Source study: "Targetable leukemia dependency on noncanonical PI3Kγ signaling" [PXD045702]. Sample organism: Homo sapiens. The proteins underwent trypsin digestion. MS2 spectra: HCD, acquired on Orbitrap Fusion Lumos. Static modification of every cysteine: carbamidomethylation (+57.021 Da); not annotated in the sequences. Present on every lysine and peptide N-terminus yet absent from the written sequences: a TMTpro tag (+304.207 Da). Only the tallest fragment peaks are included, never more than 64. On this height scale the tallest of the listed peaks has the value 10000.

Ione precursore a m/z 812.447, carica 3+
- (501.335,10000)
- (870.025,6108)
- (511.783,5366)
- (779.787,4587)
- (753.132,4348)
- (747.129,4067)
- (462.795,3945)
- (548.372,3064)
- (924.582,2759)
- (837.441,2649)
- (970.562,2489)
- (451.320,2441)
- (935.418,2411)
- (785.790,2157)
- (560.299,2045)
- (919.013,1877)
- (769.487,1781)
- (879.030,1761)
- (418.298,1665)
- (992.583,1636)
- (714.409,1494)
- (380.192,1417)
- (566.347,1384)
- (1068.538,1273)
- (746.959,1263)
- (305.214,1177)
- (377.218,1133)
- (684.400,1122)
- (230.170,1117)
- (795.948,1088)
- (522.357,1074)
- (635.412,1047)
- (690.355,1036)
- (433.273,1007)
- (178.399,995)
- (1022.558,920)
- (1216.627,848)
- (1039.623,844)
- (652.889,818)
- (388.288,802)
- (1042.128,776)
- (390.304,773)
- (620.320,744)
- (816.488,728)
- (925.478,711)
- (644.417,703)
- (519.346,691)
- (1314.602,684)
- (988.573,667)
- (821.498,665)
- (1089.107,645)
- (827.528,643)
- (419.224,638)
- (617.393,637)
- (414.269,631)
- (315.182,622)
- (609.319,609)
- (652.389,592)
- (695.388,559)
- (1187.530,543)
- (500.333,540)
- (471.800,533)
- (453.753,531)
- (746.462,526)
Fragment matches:
* 451.320 = y1+
* 522.357 = y2+
* 1068.538 = y7+
* 919.013 = y12++
* 418.298 = b1+
* 684.400 = b7++
* 816.488 = y5-H3PO4+
* 970.562 = y7-H3PO4+
* 821.498 = y11-H3PO4++
* 870.025 = y12-H3PO4++
* 501.335 = b2-H3PO4+
* 635.412 = b7-H3PO4++
* 795.948 = b10-H3PO4++
* 390.304 = a1+
* 779.787 = precursor-H3PO4+++
* 769.487 = int. PPAAK
* 305.214 = whole tag
Matches:
- IT(+79.97)PPAAKPGS(+79.97)PQAK	0.99
Mods: phosphorylation on T2 and phosphorylation on S10
Calculated monoisotopic mass: 2434.3208 Da
Share of listed intensity explained: 38%
Bonds covered: 5 of 13
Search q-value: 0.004
Protein's organism: Homo sapiens
Neutral mass: 2434.319 Da